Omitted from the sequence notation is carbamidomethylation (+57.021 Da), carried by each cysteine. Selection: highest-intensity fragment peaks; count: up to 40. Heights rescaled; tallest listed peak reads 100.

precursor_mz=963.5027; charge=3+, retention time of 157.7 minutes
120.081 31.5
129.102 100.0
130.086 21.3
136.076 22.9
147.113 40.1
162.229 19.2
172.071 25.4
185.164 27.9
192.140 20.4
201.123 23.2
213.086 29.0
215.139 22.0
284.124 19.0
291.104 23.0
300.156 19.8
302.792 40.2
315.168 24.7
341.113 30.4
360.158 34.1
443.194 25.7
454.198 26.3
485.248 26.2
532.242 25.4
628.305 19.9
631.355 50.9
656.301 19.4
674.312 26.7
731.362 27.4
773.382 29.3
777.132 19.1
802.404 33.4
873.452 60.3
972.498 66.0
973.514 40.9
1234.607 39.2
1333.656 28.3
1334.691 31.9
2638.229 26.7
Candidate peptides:
* KAPDFTAAAVLGNGEIVNDFNLHSFIK (0.90)
Modified residues: none
Calculated mass: 2887.4868 Da
Intensity explained: 47%
Backbone bonds with an ion: 8 of 26
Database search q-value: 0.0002
Taxon: Proteus mirabilis
Observed mass: 2887.486 Da
Order taken from the database: K1-A7, L11-I16, N18-L22, H23-I26
Ion assignments:
mz,ion
120.081,immonium F
129.102,y1-18
130.086,y1-17
147.113,y1
284.124,int. APD
300.156,int. GEI
485.248,int. LHSF
631.355,y5
731.362,b7
802.404,b8
873.452,b9
972.498,b10
1234.607,y10
1333.656,y11

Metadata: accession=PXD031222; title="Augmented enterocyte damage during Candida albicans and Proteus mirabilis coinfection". The study covers Candida albicans and Proteus mirabilis HI4320. The sample: strain: HI4320; medium: KBM cell culture medium; treatment: none (unconditioned medium); time: 5 h. Digestion enzyme: trypsin. Measured on Q Exactive HF.